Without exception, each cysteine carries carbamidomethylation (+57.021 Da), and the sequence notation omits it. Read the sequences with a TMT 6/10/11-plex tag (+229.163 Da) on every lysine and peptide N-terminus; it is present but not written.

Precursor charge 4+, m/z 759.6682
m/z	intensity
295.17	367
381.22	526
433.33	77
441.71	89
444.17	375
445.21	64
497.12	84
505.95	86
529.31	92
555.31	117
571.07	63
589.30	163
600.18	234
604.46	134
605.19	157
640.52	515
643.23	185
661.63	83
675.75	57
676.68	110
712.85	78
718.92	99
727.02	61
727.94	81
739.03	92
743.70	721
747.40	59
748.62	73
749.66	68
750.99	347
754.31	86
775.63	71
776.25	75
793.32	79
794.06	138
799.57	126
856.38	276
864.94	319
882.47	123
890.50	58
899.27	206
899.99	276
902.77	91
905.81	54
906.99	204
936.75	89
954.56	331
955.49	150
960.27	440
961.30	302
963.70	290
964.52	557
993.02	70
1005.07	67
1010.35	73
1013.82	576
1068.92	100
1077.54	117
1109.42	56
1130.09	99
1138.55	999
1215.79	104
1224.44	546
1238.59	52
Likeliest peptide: TLPVNQQVESCGFLKDGDGKR
How sure: 0.99
Modified residues: only the fixed ones | Calculated mass: 3034.6478 Da | Mass error: -1.4 ppm | Explained intensity: 60% | Protein match: U3 small nucleolar RNA-associated protein 13 (UTP13, Q05946) | Position in protein: 236-256 | Organism: Saccharomyces cerevisiae | Order not fixed by the main ion series: P3-V4, F13-D16, G17-D18, G19-K20
Annotated peaks:
295.17,y3 2+
381.22,y5 2+
444.17,b2
445.21,b2 isotope
505.95,b7 2+
589.30,y3
600.18,y12 3+
640.52,b4
643.23,y13 3+
718.92,y15 3+
743.70,b11 2+
747.40,y9 2+
754.31,b5
776.25,y10 2+
799.57,y17 3+
856.38,y11 2+
864.94,y19 3+
882.47,b6
890.50,y12-H2O 2+
899.27,y12 2+
902.77,y20 3+
954.56,b20 3+
1010.35,b7
1013.82,y14 2+
1077.54,y15 2+
1109.42,b8
1138.55,b16 2+
1224.44,b18 2+
1238.59,b9

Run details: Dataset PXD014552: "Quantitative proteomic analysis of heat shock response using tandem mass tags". The sample comes from Saccharomyces cerevisiae. Conditions of this sample: run type: fraction series; method: TMT 2-plex, multinotch SPS-MS3, Orbitrap Fusion; fraction: fraction 1. Fragment masses are of low resolution, good to about 0.5 m/z.